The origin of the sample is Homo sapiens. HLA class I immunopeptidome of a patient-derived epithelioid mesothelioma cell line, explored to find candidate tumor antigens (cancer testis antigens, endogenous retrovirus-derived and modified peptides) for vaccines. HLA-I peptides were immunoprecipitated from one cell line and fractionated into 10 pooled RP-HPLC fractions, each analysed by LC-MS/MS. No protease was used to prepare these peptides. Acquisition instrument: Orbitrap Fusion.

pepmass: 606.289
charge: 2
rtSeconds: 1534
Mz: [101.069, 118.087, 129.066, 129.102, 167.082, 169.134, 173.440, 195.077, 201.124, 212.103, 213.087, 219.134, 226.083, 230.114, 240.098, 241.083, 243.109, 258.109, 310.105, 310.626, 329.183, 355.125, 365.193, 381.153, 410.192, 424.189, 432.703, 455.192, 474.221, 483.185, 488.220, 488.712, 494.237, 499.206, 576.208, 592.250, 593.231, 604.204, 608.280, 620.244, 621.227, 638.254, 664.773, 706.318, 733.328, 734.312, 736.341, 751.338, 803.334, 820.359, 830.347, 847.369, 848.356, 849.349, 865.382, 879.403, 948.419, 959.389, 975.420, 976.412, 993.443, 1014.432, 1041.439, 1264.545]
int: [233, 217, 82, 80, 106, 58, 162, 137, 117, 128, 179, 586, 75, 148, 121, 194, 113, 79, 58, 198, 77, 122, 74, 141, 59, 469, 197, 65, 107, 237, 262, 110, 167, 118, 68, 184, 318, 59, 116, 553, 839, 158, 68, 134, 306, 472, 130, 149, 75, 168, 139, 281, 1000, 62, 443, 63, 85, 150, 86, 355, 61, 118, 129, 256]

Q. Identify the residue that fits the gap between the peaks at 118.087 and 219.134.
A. A residue mass of 101.048, that of threonine (T), matches the observed gap of 101.047.

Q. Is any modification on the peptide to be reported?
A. No modification to report.

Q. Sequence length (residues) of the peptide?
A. 10 residues in total.

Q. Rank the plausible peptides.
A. QENEHLNQTV
Reliability: 0.99

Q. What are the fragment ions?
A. 101.069 -> a1; 118.087 -> y1; 201.124 -> y2-H2O; 219.134 -> y2; 230.114 -> a2; 240.098 -> b2-H2O; 241.083 -> b2-NH3; 243.109 -> internal NQ; 258.109 -> b2; 310.626 -> b5-H2O²⁺; 329.183 -> y3-H2O; 355.125 -> b3-NH3; 365.193 -> internal HLN; 381.153 -> internal NEH; 424.189 -> b7-H2O²⁺; 483.185 -> b4-H2O; 488.220 -> b8-H2O²⁺; 488.712 -> b8-NH3²⁺; 494.237 -> internal NEHL; 620.244 -> b5-H2O; 621.227 -> b5-NH3; 638.254 -> b5; 733.328 -> b6-H2O; 734.312 -> b6-NH3; 751.338 -> b6; 847.369 -> b7-H2O; 848.356 -> b7-NH3; 865.382 -> b7; 976.412 -> b8-NH3; 993.443 -> b8

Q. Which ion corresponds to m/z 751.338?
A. Peak m/z 751.338 -> b6: the first 6 residues (QENEHL), charge 1+.

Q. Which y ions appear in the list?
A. y1 and y2.

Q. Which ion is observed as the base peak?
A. The identity of the m/z 848.356 peak is b7-NH3: the first 7 residues (QENEHLN), charge 1+ after loss of ammonia.

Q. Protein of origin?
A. Girdin (CCDC88A, Q3V6T2), residues 558 to 567.